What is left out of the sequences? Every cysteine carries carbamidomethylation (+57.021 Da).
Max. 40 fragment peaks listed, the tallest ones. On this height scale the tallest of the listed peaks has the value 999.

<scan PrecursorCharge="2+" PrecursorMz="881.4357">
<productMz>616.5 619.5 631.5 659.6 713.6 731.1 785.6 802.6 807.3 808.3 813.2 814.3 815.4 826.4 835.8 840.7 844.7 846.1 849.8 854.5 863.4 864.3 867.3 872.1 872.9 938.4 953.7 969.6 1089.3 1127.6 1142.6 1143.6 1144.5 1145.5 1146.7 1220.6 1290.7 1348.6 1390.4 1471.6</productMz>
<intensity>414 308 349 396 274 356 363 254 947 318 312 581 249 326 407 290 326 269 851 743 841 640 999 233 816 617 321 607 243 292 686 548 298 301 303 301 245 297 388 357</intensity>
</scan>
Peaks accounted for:
807.3: y7
1220.6: y11
1348.6: y12
785.6: b6
872.9: precursor-H2O^2
808.3: y7 isotope
Putative IDs: {"QWVQENVAPFM[Oxidation]PATK": 0.70}

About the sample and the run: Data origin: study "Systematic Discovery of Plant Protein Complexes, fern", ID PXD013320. Species sampled: Ceratopteris richardii. Sample details: run type: fraction series; material: frond extract; extract: native extract, size exclusion chromatography. Protein cleavage by trypsin. MS/MS acquired on Orbitrap Fusion. Fragment masses are of low resolution, good to about 0.5 m/z.